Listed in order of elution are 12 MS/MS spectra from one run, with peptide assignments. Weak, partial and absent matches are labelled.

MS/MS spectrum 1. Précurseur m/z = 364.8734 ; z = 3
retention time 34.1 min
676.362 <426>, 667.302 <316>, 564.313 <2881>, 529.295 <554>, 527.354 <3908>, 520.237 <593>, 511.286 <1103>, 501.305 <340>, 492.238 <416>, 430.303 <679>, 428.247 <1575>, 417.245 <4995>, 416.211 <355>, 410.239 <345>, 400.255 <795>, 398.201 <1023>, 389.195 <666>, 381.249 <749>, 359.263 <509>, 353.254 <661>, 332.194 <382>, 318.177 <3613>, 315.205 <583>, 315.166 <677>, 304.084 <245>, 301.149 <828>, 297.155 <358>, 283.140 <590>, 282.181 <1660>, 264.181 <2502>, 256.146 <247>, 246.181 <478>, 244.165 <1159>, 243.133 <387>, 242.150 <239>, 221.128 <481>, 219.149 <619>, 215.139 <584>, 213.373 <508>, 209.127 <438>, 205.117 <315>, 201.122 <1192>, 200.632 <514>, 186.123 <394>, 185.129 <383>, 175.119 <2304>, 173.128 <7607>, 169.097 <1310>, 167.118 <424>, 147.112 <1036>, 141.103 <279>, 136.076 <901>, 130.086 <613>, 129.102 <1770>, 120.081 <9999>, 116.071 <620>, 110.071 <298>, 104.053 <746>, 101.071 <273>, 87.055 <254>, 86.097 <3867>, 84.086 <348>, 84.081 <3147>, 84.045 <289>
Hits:
  KGEITFVE(me)R [fairly high, 90%]
Mods: methylation on E8
Precursor error: +0.8 ppm
Neutral mass: 1091.598 Da
Labelled peaks: 84.045 immonium E-H2O; 84.081 immonium K-NH3; 86.097 immonium L/I; 120.081 immonium F; 169.097 b2-NH3; 175.119 y1; 186.123 b2; 209.127 y3++; 215.139 int IT; 243.133 int EI; 256.146 b5-H2O++; 297.155 b3-H2O; 301.149 y2-NH3; 315.166 b3; 318.177 y2; 400.255 a4; 410.239 b4-H2O; 417.245 y3; 428.247 b4; 501.305 a5; 511.286 b5-H2O; 529.295 b5; 564.313 y4; 676.362 b6

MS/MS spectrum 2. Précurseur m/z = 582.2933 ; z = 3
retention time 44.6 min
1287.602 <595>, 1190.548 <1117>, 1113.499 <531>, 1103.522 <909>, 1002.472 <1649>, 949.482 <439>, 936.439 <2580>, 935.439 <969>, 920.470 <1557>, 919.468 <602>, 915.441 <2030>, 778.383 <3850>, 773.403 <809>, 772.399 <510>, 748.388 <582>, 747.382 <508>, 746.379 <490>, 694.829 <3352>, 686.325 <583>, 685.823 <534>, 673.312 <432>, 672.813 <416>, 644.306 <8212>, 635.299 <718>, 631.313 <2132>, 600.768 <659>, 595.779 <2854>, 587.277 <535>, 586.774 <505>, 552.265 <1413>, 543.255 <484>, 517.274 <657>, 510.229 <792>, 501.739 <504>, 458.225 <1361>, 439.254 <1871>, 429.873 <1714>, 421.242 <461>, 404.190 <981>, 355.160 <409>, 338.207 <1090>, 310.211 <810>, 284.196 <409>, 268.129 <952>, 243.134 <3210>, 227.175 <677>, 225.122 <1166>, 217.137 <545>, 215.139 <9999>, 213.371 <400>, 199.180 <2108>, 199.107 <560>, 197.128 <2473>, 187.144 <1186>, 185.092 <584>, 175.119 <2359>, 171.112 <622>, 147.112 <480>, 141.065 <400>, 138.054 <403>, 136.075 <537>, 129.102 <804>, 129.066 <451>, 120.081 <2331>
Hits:
  ELITPSTSHFNINDR picked at isotope +1 [high, 99%]
Mods: none
Neutral mass: 1743.858 Da (M+1 peak)
Labelled peaks: 120.081 immonium F; 171.112 int TP-CO; 175.119 y1; 185.092 int PS; 199.107 int TP; 199.180 int LI-CO; 215.139 a2; 225.122 b2-H2O; 227.175 int LI; 243.134 b2; 338.207 b3-H2O; 404.190 y3; 439.254 b4-H2O; 458.225 y7++; 501.739 y8++; 510.229 int PSTSH; 517.274 y4; 543.255 y9-H2O++; 552.265 y9++; 586.774 y10-H2O++; 587.277 y10-H2O++ isotope; 595.779 y10++; 631.313 y5; 635.299 y11-H2O++; 644.306 y11++; 685.823 y12-H2O++; 686.325 y12-H2O++ isotope; 694.829 y12++; 778.383 y6; 915.441 y7; 1002.472 y8; 1103.522 y9; 1190.548 y10; 1287.602 y11

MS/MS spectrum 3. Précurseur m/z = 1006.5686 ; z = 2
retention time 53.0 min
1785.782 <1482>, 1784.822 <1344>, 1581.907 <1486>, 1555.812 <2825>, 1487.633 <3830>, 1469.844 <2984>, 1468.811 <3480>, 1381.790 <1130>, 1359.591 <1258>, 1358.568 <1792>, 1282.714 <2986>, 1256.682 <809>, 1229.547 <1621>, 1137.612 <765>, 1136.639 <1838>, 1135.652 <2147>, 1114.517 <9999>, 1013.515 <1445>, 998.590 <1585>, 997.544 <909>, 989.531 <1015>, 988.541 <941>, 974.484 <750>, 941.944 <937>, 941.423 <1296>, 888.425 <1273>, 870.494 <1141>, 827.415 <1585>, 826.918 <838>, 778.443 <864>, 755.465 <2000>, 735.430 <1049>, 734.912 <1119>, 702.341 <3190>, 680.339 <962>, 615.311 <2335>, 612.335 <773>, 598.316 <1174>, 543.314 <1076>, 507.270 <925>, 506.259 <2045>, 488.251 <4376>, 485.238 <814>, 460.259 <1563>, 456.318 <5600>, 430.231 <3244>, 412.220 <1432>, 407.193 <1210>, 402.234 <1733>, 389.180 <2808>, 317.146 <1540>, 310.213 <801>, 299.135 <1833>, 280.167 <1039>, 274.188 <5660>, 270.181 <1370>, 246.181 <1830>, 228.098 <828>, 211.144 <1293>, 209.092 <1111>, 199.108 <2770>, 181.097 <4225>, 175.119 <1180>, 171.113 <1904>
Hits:
  ASSALISVFHKDGLEPIVK picked at isotope +1 [high, 99%]
Mods: none
Neutral mass: 2011.123 Da (M+1 peak)
Labelled peaks: 228.098 b3-H2O; 246.181 y2; 299.135 b4-H2O; 310.213 int PIV; 317.146 b4; 402.234 a5; 412.220 b5-H2O; 430.231 b5; 456.318 y4; 507.270 b10++; 543.314 b6; 612.335 b7-H2O; 734.912 y13++; 755.465 y7; 870.494 y8; 997.544 parent-NH3++; 998.590 y9; 1135.652 y10; 1282.714 y11; 1381.790 y12; 1468.811 y13; 1555.812 b15; 1581.907 y14

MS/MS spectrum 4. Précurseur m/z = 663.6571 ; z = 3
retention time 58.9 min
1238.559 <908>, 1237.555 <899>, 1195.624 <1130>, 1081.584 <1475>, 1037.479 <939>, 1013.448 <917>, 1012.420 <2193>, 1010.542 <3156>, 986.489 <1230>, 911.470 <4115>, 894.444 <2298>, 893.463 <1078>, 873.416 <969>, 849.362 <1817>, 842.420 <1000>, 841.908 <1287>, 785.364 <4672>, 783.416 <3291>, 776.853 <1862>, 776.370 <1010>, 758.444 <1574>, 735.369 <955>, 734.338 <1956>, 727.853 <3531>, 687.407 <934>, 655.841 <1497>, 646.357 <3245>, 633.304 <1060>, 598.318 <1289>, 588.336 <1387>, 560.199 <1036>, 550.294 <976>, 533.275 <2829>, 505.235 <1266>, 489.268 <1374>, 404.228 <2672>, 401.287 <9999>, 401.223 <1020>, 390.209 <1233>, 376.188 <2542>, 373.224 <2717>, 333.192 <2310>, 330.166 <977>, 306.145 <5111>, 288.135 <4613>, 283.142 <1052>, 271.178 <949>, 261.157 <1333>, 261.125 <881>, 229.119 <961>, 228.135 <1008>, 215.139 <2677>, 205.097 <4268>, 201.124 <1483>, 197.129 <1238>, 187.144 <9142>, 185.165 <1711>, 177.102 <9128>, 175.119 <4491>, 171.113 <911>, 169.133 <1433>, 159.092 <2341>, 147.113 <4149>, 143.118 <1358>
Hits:
  GFTIDGSDNAVQHIEAWK picked at isotope +1 [high, 99%]
Mods: none
Neutral mass: 1987.949 Da (M+1 peak)
Labelled peaks: 143.118 int AV-CO; 147.113 y1; 159.092 immonium W; 171.113 int AV; 177.102 a2; 187.144 int TI-CO; 197.129 int TI-H2O; 201.124 int ID-CO; 205.097 b2; 215.139 int TI; 228.135 int VQ; 229.119 int ID; 288.135 b3-H2O; 306.145 b3; 330.166 int TID; 333.192 y2; 401.223 b4-H2O; 404.228 y3; 533.275 y4; 598.318 y10++; 646.357 y5; 727.853 y13++; 776.370 y14-H2O++; 776.853 y14-NH3++; 783.416 y6; 785.364 y14++; 841.908 y15++; 893.463 y7-H2O; 894.444 y7-NH3; 911.470 y7; 1010.542 y8; 1081.584 y9; 1195.624 y10

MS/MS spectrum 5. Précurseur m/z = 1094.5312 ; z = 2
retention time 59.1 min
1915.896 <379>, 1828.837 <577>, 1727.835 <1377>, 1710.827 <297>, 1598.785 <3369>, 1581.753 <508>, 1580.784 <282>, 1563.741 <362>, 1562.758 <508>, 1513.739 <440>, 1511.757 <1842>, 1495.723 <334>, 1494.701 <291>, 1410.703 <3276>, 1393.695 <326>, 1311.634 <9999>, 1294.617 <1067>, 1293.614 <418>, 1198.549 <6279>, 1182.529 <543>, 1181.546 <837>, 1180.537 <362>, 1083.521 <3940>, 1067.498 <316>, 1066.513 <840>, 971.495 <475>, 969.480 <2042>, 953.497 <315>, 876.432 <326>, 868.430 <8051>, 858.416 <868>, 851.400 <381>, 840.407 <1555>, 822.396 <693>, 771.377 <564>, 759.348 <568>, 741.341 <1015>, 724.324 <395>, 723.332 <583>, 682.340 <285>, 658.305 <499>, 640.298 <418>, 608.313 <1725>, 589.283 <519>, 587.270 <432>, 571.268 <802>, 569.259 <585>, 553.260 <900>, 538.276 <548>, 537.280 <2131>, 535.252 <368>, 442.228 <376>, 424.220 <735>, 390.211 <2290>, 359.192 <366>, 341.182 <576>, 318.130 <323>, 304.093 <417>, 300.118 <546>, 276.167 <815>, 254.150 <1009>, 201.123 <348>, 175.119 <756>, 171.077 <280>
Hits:
  GTLSTESTVLDNTPYAFNTR picked at isotope +1 [high, 99%]
Mods: none
Neutral mass: 2187.048 Da (M+1 peak)
Labelled peaks: 175.119 y1; 201.123 int LS; 254.150 b3-H2O; 276.167 y2; 300.118 int STE-H2O; 318.130 int STE; 341.182 b4-H2O; 359.192 b4; 390.211 y3; 442.228 b5-H2O; 537.280 y4; 571.268 b6-H2O; 589.283 b6; 608.313 y5; 658.305 b7-H2O; 759.348 b8-H2O; 771.377 y6; 851.400 y7-NH3; 858.416 b9-H2O; 868.430 y7; 876.432 b9; 969.480 y8; 971.495 b10-H2O; 1083.521 y9; 1180.537 y10-H2O; 1181.546 y10-H2O isotope; 1198.549 y10; 1293.614 y11-H2O; 1294.617 y11-NH3; 1311.634 y11; 1410.703 y12; 1511.757 y13; 1580.784 y14-H2O; 1581.753 y14-NH3; 1598.785 y14; 1727.835 y15; 1915.896 y17

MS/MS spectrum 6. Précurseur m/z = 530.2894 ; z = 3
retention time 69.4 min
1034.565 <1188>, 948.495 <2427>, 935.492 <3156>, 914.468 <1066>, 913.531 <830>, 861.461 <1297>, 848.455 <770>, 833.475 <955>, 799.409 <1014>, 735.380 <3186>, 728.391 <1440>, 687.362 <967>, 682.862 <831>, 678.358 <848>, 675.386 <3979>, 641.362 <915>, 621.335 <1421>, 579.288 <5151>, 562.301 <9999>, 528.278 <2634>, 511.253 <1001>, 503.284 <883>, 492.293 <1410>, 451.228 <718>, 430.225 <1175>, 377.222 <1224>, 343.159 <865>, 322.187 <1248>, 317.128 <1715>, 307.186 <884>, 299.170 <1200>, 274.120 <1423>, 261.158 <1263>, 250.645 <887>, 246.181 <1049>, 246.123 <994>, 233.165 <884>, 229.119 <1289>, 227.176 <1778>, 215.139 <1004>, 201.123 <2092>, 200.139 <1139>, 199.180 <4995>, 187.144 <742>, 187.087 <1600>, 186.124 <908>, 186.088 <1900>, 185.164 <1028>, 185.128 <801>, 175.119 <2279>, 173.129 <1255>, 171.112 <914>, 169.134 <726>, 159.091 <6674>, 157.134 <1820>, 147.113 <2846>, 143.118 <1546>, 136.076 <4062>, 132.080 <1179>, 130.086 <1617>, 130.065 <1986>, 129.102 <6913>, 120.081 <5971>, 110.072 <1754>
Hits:
  GKQN(deam)VLSWLGQMVK [low, 55%]
  GKQ(deam)NVLSWLGQMVK [low, 45%]
Too few site-determining ions to place the modification firmly.
Neutral mass: 1587.846 Da
Labelled peaks (top candidate): 129.102 y1-H2O; 130.086 y1-NH3; 147.113 y1; 159.091 immonium W; 186.124 b2; 246.181 y2; 299.170 int LGQ; 317.128 int GQM; 343.159 int QN(deam)V; 377.222 y3; 511.253 b5-NH3; 528.278 b5; 562.301 y5; 641.362 b6; 675.386 y6; 728.391 b7; 861.461 y7; 914.468 b8; 948.495 y8

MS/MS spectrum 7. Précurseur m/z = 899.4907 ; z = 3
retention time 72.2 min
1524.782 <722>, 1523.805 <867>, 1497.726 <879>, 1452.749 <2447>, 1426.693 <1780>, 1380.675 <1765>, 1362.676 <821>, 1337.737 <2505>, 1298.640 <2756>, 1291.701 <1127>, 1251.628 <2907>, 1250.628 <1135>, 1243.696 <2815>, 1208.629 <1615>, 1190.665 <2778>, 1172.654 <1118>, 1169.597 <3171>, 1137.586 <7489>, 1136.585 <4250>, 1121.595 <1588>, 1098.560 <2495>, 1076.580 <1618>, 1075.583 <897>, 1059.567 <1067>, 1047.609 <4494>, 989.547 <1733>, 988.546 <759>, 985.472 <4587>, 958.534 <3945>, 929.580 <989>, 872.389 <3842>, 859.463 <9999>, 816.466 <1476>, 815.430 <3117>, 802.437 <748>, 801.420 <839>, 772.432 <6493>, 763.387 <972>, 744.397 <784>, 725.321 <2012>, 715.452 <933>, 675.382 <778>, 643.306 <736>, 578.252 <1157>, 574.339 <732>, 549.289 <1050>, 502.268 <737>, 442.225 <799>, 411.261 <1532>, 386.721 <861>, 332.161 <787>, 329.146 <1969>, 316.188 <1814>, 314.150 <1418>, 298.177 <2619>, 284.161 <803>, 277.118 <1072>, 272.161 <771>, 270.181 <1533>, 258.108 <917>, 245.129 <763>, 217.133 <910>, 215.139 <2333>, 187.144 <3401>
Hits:
  TITLPEFKEIAPFSYVSPTGQITR picked at isotope +1 [high, 99%]
Mods: none
Neutral mass: 2695.450 Da (M+1 peak)
Labelled peaks: 187.144 a2; 215.139 b2; 284.161 int VSP; 298.177 b3-H2O; 314.150 int PFS-H2O; 316.188 b3; 332.161 int PFS; 386.721 y7++; 411.261 b4-H2O; 502.268 int PEFK; 574.339 y5; 675.382 y6; 744.397 int PEFKEI; 772.432 y7; 802.437 b7; 859.463 y8; 958.534 y9; 1059.567 b9; 1121.595 y10; 1172.654 b10; 1208.629 y11; 1243.696 b11; 1452.749 y13; 1523.805 y14

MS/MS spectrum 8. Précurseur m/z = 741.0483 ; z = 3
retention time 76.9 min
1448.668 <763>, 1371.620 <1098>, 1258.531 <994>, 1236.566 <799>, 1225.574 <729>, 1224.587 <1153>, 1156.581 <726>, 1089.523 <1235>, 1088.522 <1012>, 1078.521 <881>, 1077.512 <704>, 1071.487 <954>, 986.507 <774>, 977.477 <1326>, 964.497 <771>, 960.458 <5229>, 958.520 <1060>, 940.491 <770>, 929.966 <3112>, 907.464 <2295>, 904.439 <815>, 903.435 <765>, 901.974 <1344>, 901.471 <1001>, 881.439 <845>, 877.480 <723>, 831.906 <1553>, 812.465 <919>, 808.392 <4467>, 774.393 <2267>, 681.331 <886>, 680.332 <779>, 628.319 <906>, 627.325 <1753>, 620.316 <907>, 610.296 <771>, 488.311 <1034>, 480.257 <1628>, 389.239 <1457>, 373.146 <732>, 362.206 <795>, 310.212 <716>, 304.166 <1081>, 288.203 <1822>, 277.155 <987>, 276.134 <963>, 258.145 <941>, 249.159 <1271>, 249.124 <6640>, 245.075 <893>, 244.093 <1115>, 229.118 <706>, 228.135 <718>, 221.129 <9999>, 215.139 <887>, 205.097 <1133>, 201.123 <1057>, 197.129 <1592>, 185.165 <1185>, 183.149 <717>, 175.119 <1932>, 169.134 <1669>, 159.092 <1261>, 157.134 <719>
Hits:
  TFLPVLTSHFDDDMIVLEK picked at isotope +1 [high, 99%]
Mods: none
Neutral mass: 2220.123 Da (M+1 peak)
Labelled peaks: 221.129 a2; 249.124 b2; 258.145 y2-H2O; 310.212 int LPV; 362.206 b3; 389.239 y3; 488.311 y4; 620.316 y16+++; 681.331 y11++; 831.906 y14++; 881.439 y15++; 929.966 y16++; 986.507 y17++; 1077.512 y9; 1078.521 y9 isotope; 1224.587 y10; 1448.668 y12

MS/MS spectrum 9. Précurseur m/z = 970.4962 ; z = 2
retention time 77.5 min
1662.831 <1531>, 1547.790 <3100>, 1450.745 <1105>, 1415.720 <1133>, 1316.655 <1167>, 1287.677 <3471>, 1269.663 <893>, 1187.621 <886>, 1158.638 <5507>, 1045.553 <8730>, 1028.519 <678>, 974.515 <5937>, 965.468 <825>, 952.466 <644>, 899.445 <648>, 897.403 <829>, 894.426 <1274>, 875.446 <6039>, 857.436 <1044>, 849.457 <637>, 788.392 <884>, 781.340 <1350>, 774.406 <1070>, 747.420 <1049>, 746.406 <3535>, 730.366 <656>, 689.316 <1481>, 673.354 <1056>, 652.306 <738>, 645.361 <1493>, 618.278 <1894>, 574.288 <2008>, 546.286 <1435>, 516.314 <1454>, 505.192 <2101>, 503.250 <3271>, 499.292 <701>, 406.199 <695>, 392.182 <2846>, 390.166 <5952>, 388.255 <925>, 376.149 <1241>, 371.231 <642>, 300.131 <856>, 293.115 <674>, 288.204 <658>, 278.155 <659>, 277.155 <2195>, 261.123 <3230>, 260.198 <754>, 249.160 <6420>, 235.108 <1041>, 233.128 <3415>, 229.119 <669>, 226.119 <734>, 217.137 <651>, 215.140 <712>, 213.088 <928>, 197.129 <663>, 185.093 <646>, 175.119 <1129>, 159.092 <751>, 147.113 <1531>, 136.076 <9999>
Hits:
  YLDPYELAVETEQQLK picked at isotope +1 [high, 99%]
Mods: none
Neutral mass: 1938.978 Da (M+1 peak)
Labelled peaks: 136.076 immonium Y; 147.113 y1; 185.093 int DP-CO; 213.088 int DP; 229.119 int LD; 233.128 int PY-CO; 249.160 a2; 260.198 y2; 261.123 int PY; 277.155 b2; 293.115 int YE; 371.231 y3-NH3; 376.149 int DPY; 388.255 y3; 390.166 int PYE; 392.182 b3; 406.199 int YEL; 499.292 y4-NH3; 503.250 int PYEL; 505.192 int DPYE; 516.314 y4; 574.288 int PYELA; 645.361 y5; 673.354 int PYELAV; 746.406 y6; 774.406 y13++; 781.340 b6; 857.436 y7-H2O; 875.446 y7; 894.426 b7; 965.468 b8; 974.515 y8; 1028.519 y9-NH3; 1045.553 y9; 1158.638 y10; 1269.663 y11-H2O; 1287.677 y11; 1450.745 y12; 1547.790 y13; 1662.831 y14

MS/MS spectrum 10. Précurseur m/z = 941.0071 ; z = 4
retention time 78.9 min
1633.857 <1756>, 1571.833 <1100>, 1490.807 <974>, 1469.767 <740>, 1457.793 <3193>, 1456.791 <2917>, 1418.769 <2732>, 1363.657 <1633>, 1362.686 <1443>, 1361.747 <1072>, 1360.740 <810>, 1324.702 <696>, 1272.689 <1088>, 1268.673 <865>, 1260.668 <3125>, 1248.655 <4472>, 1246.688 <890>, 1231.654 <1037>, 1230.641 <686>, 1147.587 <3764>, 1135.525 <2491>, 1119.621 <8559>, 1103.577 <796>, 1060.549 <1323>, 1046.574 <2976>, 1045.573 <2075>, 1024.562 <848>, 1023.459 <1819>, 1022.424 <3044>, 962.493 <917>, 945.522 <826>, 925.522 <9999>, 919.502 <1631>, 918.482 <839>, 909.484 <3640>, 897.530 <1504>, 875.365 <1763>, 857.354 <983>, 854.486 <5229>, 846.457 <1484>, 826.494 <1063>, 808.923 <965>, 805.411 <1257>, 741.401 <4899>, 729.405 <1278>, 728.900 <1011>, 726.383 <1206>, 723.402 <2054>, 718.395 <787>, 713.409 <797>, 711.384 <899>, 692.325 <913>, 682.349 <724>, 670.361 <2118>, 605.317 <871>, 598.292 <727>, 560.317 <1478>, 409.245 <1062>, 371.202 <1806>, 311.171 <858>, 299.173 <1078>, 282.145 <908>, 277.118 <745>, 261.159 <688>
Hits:
  RNATLNAIAPTTSSAFILGQVSQGIEPIWSNIYVK picked at isotope +1 [fairly high, 90%]
Mods: none
Neutral mass: 3759.999 Da (M+1 peak)
Labelled peaks: 261.159 int FI; 299.173 int LNA; 371.202 b7++; 409.245 y3; 560.317 y9++; 670.361 b6; 711.384 int PIWSNI; 713.409 a7; 723.402 y6; 726.383 b15-H2O++; 741.401 b7; 808.923 b16++; 826.494 a8; 854.486 b8; 897.530 a9; 909.484 y7; 925.522 b9; 1119.621 y9; 1230.641 y10-H2O; 1231.654 y10-H2O isotope; 1248.655 y10; 1268.673 y23++; 1361.747 y11; 1418.769 y12; 1469.767 b15; 1633.857 y14

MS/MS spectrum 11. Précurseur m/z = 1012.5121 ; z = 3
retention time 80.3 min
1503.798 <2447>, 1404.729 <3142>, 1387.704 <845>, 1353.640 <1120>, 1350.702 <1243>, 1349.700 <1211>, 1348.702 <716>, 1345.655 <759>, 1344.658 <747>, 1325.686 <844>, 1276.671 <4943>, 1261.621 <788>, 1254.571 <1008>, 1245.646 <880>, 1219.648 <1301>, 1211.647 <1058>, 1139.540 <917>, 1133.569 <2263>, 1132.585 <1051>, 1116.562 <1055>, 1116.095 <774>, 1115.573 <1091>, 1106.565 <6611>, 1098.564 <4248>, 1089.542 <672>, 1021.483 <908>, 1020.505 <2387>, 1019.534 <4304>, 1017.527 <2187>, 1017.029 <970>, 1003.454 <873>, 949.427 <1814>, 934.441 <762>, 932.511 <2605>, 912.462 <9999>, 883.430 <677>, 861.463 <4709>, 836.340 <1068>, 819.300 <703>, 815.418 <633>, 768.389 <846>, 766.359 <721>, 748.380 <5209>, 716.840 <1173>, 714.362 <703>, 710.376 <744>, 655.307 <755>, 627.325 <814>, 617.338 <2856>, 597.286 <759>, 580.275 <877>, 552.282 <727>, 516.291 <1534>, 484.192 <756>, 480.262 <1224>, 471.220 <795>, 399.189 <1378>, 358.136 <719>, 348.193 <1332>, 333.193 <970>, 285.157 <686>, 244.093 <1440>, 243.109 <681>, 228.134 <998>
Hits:
  YSGDVENAIAIQNGVVQGLSSAIMTNNLR picked at isotope +1 [fairly high, 85%]
  YSGDVENAIAIQN(deam)GVVQGLSSAIMTNNLR [very low, 15%]
The 1 Da shift has two readings: isotope or deamidation.
Mods: none
Neutral mass: 3034.514 Da (M+1 peak)
Labelled peaks (top candidate): 228.134 int VQ; 243.109 int QN; 244.093 int EN; 285.157 int VQG; 516.291 y4; 617.338 y5; 748.380 y6; 836.340 b8; 861.463 y7; 949.427 b9; 1019.534 y9; 1089.542 y10-NH3; 1106.565 y10; 1219.648 y11; 1276.671 y12; 1387.704 y13-NH3; 1404.729 y13; 1503.798 y14

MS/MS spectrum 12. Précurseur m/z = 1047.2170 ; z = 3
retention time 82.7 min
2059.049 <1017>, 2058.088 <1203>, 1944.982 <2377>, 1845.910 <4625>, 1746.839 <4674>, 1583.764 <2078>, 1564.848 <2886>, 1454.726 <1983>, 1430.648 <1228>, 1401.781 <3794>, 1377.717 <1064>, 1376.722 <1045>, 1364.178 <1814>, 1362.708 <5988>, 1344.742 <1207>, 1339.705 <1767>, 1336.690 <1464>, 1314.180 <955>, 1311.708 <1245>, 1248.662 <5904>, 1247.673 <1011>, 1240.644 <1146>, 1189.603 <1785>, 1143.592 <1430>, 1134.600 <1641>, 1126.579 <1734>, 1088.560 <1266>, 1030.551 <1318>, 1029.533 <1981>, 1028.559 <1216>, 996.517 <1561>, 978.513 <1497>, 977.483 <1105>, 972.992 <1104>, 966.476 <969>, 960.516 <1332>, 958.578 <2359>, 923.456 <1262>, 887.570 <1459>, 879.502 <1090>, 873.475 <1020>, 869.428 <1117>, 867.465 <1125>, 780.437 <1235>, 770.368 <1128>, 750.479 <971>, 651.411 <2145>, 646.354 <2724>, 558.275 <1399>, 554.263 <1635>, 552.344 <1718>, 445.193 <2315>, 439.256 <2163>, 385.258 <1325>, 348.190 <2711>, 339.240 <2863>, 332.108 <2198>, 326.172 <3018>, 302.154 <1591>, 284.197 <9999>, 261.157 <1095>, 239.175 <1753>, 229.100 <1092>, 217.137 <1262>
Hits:
  IGLMPMPLDILVVYEDNTKETFYAPLR picked at isotope +1 [high, 99%]
Mods: none
Neutral mass: 3138.629 Da (M+1 peak)
Labelled peaks: 229.100 int MP; 284.197 b3; 302.154 int GLM; 326.172 int PLD; 385.258 y3; 439.256 int PLDI; 552.344 int PLDIL; 554.263 int PMPLD; 651.411 int PLDILV; 867.465 y7; 923.456 y15++; 972.992 y16++; 978.513 y8-H2O; 996.517 y8; 1029.533 y17++; 1143.592 y19++; 1248.662 y21++; 1314.180 y22++; 1339.705 y11; 1362.708 y23++; 1454.726 y12; 1583.764 y13; 1746.839 y14; 1845.910 y15; 1944.982 y16

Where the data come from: The analysed material came from Maribacter sp. MAR_2009_72. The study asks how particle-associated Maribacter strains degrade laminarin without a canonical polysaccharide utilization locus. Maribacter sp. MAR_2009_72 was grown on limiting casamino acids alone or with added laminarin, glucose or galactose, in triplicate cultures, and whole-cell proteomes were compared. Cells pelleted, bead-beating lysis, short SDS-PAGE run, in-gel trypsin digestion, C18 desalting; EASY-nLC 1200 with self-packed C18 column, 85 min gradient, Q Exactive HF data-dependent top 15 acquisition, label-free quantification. Experimental condition: strain: MAR_2009_72 (DSM 29384); material: cells; medium: HaHa_100V with 0.3 g/L casamino acids; treatment: galactose; dose: 2 g/L; time: harvest at OD600 0.25. Proteolytic enzyme: trypsin. The instrument was Q Exactive HF, and the fragmentation method was HCD.